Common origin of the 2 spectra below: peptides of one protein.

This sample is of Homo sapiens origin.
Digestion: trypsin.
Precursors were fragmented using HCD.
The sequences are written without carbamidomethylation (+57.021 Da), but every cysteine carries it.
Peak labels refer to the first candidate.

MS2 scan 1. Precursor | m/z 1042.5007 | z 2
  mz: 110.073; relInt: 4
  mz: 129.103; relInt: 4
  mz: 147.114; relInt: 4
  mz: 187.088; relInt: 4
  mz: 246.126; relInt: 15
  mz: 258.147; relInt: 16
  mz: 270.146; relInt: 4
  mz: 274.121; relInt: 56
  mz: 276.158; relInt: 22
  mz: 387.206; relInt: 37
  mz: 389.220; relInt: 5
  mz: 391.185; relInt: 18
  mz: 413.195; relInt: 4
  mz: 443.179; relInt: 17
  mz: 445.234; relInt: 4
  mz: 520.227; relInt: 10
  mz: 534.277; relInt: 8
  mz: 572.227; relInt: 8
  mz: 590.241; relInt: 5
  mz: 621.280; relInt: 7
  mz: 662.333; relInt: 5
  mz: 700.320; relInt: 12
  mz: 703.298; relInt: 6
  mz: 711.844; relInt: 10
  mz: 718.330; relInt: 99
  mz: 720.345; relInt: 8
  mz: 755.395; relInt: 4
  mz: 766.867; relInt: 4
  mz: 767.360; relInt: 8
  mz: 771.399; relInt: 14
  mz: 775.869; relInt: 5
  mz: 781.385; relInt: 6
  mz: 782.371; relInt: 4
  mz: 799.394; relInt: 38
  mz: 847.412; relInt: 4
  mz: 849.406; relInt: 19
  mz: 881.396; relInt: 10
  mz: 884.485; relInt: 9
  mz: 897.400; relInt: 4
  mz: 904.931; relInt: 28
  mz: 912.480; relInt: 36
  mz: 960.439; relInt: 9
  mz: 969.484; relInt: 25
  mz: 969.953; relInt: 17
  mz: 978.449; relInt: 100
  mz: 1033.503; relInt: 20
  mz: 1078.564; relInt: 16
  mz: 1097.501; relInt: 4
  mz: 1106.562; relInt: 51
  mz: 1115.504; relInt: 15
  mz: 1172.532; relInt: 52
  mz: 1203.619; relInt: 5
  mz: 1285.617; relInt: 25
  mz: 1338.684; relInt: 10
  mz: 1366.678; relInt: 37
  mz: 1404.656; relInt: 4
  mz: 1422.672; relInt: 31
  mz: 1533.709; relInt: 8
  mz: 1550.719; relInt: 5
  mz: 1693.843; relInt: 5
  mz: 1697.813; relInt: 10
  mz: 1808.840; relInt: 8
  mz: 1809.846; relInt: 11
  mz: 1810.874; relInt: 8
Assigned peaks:
147.114 y1 +K
276.158 y2 +E
391.185 y3 +D
520.227 y4 +E
621.280 y5 +T
718.330 y6 +P
881.396 y7 +Y
978.449 y8 +P
1115.504 y9 +H
1172.532 y10 +G
1285.617 y11 +I
1422.672 y12 +H
711.844 y12++
1550.719 y13 +Q
775.869 y13++
1697.813 y14 +F
849.406 y14++
1810.874 y15 +L
274.121 b2 +SW
387.206 b3 +L
534.277 b4 +F
662.333 b5 +Q
799.394 b6 +H
912.480 b7 +I
1106.562 b9 +GH
1203.619 b10 +P
1366.678 b11 +Y
1693.843 b14 +PTE
847.412 b14++
1808.840 b15 +D
904.931 b15++
129.103 y1-H2O
258.147 y2-H2O
700.320 y6-H2O
960.439 y8-H2O
1097.501 y9-H2O
1404.656 y12-H2O
1533.709 y13-NH3
766.867 y13-H2O++
767.360 y13-NH3++
781.385 b6-H2O
782.371 b6-NH3
246.126 a2
771.399 a6
884.485 a7
1078.564 a9
1338.684 a11
1033.503 p-H2O++
389.220 internal LFQ
413.195 internal FQH
443.179 internal PTED
445.234 internal HIGH
572.227 internal PTEDE
703.298 internal PYPTED
110.073 imm(H)
1809.846 b15 isotope
Plausible peptides:
- SWLFQHIGHPYPTEDEK 99%

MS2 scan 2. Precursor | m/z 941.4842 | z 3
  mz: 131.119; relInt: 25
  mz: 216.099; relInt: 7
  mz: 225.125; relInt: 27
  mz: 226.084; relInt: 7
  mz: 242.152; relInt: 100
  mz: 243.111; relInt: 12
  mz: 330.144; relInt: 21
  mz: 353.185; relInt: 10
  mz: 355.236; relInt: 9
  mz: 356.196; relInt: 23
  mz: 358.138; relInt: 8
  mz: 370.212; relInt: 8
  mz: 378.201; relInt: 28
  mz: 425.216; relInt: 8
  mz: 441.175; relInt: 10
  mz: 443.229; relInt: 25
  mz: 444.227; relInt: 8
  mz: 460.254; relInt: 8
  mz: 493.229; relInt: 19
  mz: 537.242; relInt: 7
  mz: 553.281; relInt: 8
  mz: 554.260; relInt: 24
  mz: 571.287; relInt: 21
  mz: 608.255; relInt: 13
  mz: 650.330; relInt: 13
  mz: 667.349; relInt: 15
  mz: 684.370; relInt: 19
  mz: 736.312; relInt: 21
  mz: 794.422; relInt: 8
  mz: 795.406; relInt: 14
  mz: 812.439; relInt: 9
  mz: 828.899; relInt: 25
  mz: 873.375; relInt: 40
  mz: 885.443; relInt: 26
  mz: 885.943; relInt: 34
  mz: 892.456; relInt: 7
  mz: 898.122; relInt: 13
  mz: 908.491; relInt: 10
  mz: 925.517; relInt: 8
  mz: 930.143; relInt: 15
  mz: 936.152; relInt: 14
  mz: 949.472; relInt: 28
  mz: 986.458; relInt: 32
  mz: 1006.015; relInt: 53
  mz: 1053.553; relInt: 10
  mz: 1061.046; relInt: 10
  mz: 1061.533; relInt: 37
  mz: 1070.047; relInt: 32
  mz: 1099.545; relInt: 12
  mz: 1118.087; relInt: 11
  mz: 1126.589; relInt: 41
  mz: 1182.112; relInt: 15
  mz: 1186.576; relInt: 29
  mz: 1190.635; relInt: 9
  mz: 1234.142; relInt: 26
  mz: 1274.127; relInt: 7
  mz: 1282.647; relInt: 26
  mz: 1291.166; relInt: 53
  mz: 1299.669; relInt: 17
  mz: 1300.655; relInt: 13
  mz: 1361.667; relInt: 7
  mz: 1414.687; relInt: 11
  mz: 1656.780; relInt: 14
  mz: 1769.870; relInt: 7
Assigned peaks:
378.201 y4
493.229 y5 +D
608.255 y6 +D
736.312 y7 +Q
873.375 y8 +H
986.458 y9 +L
1099.545 y10 +I
1186.576 y11 +S
1299.669 y12 +L
650.330 y12++
1414.687 y13 +D
1656.780 y15 +NQ
828.899 y15++
1769.870 y16 +L
885.443 y16++
949.472 y17++ +Q
1006.015 y18++ +L
1070.047 y19++ +Q
1126.589 y20++ +L
1234.142 y22++ +SQ
1291.166 y23++ +N
242.152 b2 +IQ
356.196 b3 +N
443.229 b4 +S
571.287 b5 +Q
684.370 b6 +L
812.439 b7 +Q
925.517 b8 +L
1282.647 y12-NH3
1061.046 y19-H2O++
1061.533 y19-NH3++
1118.087 y20-NH3++
1182.112 y21-NH3++
225.125 b2-NH3
425.216 b4-H2O
553.281 b5-H2O
554.260 b5-NH3
667.349 b6-NH3
794.422 b7-H2O
795.406 b7-NH3
908.491 b8-NH3
216.099 internal SQ
243.111 internal QN
330.144 internal QNS
355.236 internal LQL
358.138 internal NQD
370.212 internal QLQ
885.943 y16++ isotope
Plausible peptides:
- IQNSQLQLQLNQDLSILHQDDGSSK 99%

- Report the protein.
  Homeobox protein PKNOX1 (PKNOX1, P55347).

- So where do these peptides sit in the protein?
  IQNSQLQLQLNQDLSILHQDDGSSK (236-260), SWLFQHIGHPYPTEDEK (276-292).

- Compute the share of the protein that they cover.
  They cover 10% of the protein, 42 of its 436 residues.